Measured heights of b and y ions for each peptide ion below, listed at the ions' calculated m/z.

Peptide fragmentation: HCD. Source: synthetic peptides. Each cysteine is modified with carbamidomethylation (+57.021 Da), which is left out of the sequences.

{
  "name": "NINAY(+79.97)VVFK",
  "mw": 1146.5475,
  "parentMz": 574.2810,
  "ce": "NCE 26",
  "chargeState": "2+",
  "mz_array": [147.113,228.134,294.181,342.177,393.250,413.214,460.717,492.318,517.260,735.348,806.385,920.428],
  "intensity_array": [2,27,5,4,3,2,3,3,6,10,20,100],
  "annotation": ["y1","b2","y2","b3","y3","b4","y7 2+","y4","y8 2+","y5","y6","y7"]
}

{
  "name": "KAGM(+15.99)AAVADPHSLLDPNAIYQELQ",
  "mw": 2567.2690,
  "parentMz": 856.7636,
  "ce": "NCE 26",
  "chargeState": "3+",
  "mz_array": [147.076,260.160,389.203,517.262,533.261,576.777,633.319,645.339,680.325,689.861,716.376,747.375,793.409,795.901,831.403,852.922,888.441,944.983,1026.515,1090.544,1155.065,1156.565,1211.607,1493.742],
  "intensity_array": [33,16,5,5,3,5,8,7,7,7,7,33,3,3,67,18,79,100,30,11,15,13,5,3],
  "annotation": ["y1","y2","y3","y4","b11 2+","b12 2+","b13 2+","b7","y5","b14 2+","b8","b15 2+","y6","b16 2+","b9","b17 2+","b18 2+","b19 2+","b20 2+","b21 2+","b22 2+","y21 2+","b23 2+","b15"]
}

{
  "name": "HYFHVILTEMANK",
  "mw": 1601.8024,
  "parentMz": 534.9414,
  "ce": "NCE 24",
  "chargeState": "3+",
  "mz_array": [147.113,261.156,293.132,342.666,399.208,455.750,463.233,506.274,570.795,585.257,592.276,636.316,651.847,671.834,684.325,693.324,733.379,797.409,806.408,919.492],
  "intensity_array": [16,32,42,100,74,32,11,11,16,58,16,11,5,11,32,63,11,11,100,47],
  "annotation": ["y1","y2","b4 2+","b5 2+","b6 2+","b7 2+","y4","b8 2+","b9 2+","b4","y5","b10 2+","y11 2+","b11 2+","b5","y6","y12 2+","b6","y7","y8"]
}